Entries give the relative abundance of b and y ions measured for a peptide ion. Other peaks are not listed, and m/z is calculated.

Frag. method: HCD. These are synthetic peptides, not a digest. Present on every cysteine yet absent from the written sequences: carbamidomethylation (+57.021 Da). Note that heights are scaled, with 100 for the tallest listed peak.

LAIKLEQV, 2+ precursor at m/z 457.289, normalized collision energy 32
118.086	51	y1
185.128	100	b2
246.145	22	y2
298.213	12	b3
334.721	2	b6^2
375.187	7	y3
398.750	1	b7^2
426.307	50	b4
488.271	10	y4
539.392	21	b5
616.366	52	y5
668.434	37	b6
729.451	78	y6
796.493	16	b7
800.488	44	y7

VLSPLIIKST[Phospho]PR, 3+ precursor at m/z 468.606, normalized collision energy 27
175.119	4	y1
213.160	26	b2
272.172	85	y2
300.192	4	b3
334.660	1	y5^2
447.744	5	y7^2
504.286	8	y8^2
540.218	9	y4
552.812	37	y9^2
596.328	100	y10^2
652.871	34	y11^2
668.313	15	y5
781.397	28	y6
894.481	11	y7
1007.565	4	y8
1104.618	2	y9

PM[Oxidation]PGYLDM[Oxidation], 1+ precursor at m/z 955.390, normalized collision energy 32
166.053	5	y1
245.095	47	b2
281.080	13	y2
394.164	9	y3
399.170	8	b4
557.228	6	y4
562.233	12	b5
675.317	7	b6
711.302	100	y6
790.344	4	b7

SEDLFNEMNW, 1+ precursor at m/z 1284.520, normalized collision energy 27
217.082	6	b2
319.140	22	y2
332.109	40	b3
445.193	34	b4
450.181	8	y3
579.223	6	y4
592.261	28	b5
693.266	12	y5
706.304	24	b6
835.347	100	b7
840.334	7	y6
966.387	29	b8
1080.430	9	b9